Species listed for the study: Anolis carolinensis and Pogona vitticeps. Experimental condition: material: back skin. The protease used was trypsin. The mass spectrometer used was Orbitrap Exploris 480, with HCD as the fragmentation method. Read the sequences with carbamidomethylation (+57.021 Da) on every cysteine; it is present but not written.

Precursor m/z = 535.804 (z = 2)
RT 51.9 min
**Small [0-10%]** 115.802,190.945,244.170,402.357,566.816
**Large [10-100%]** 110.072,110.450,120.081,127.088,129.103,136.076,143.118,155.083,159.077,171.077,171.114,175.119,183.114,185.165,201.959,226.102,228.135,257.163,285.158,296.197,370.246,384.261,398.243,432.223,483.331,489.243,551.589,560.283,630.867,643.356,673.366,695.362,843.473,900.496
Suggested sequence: GLGGLLAGGGGGGK, 99%
Modifications: none
Chemical formula: C45H79N15O15
Theoretical neutral mass: 1069.5880 Da
Bond coverage: 7 of 13
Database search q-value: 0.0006
From protein: Calpain small subunit 2 (CAPNS2, A0A6J0VEZ0)
Protein positions: 50-63
Precursor neutral mass: 1069.593 Da
Residues the ladder does not order: G1-L2, G9-K14
Ion assignments:
129.103: y(1)-H2O
143.118: a(2)
171.114: b(2)
228.135: b(3)
257.163: a(4)
285.158: b(4)
370.246: a(5)
398.243: b(5)
432.223: y(6)
489.243: y(7)
560.283: y(8)
673.366: y(9)
843.473: y(11)
900.496: y(12)